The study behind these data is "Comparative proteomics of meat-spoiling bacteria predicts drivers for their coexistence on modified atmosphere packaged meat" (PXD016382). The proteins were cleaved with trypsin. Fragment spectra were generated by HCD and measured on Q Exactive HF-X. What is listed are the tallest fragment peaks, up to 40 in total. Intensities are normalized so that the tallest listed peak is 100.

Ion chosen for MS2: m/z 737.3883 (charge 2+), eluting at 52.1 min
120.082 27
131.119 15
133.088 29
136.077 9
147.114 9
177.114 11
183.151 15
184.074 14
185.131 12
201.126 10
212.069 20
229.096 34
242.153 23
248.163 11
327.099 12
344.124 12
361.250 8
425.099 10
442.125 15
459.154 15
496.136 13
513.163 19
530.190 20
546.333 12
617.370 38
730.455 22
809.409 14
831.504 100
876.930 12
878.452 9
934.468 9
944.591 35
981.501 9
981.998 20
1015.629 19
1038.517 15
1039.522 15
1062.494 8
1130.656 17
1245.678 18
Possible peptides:
1) NNDDAITIANALTK 0.99
Theoretical neutral mass: 1472.7471 Da
Mass error: +10.1 ppm
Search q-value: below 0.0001
Stretches of unproven order: N10-A11
Marked peaks: 147.11 = y(1), 185.13 = internal AI, 212.07 = b(2)-17, 229.10 = b(2), 248.16 = y(2), 327.10 = b(3)-17, 344.12 = b(3), 361.25 = y(3), 442.13 = b(4)-17, 459.15 = b(4), 513.16 = b(5)-17, 530.19 = b(5), 546.33 = y(5), 617.37 = y(6), 730.46 = y(7), 831.50 = y(8), 944.59 = y(9), 1015.63 = y(10), 1130.66 = y(11), 1245.68 = y(12)